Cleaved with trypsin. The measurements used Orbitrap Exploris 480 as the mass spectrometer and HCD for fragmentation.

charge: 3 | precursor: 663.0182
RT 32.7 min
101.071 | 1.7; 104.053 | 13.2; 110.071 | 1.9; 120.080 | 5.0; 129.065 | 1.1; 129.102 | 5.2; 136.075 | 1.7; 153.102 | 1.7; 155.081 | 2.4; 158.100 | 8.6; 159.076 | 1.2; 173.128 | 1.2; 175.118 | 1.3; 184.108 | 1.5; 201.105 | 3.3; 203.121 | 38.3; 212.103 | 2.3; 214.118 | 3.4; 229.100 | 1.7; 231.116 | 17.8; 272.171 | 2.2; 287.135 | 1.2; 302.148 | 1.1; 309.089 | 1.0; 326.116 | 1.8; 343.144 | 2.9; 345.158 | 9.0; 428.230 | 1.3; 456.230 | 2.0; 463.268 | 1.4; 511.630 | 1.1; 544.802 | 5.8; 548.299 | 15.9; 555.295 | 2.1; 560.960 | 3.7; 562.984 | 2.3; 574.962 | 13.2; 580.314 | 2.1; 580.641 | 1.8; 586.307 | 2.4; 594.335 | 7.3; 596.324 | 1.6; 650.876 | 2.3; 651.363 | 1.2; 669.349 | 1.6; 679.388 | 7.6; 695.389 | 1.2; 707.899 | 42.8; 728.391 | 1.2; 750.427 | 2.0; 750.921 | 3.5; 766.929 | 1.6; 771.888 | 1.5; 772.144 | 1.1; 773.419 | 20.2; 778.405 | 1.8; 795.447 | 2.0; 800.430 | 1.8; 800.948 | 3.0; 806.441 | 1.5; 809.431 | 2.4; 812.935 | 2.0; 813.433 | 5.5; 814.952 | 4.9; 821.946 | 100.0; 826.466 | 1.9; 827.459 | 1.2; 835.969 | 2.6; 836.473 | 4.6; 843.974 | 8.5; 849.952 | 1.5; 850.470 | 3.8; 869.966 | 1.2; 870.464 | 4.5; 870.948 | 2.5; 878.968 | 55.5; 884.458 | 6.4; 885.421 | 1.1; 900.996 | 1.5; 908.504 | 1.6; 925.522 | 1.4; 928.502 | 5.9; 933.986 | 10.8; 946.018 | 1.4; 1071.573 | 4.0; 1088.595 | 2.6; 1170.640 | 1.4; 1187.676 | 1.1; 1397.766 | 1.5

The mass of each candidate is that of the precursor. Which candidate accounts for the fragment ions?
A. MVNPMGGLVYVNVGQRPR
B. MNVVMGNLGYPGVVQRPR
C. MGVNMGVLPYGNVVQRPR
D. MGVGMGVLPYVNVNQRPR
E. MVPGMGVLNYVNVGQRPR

Choice A (MVNPMGGLVYVNVGQRPR).

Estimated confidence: 99%
Peak annotations:
101.071 → Imm-Q
104.053 → Imm-M
136.075 → Imm-Y
175.118 → y1
184.108 → NP-CO internal
201.105 → PM-CO internal
203.121 → a2
212.103 → NP internal
214.118 → VN internal
229.100 → PM internal
231.116 → b2
272.171 → y2
343.144 → NPM internal
345.158 → b3
456.230 → PMGGL internal
463.268 → y8^2
544.802 → y9^2
548.299 → y15^3
555.295 → PMGGLV internal
594.335 → y10^2
596.324 → y5-NH3
650.876 → y11^2
679.388 → y12^2
695.389 → y6-NH3
707.899 → y13^2
773.419 → y14^2
809.431 → y7-NH3
813.433 → y15-NH3^2
821.946 → y15^2
826.466 → y7
878.968 → y16^2
908.504 → y8-NH3
925.522 → y8
928.502 → y17^2
1071.573 → y9-NH3
1088.595 → y9
1170.640 → y10-NH3
1187.676 → y10
1397.766 → y13-NH3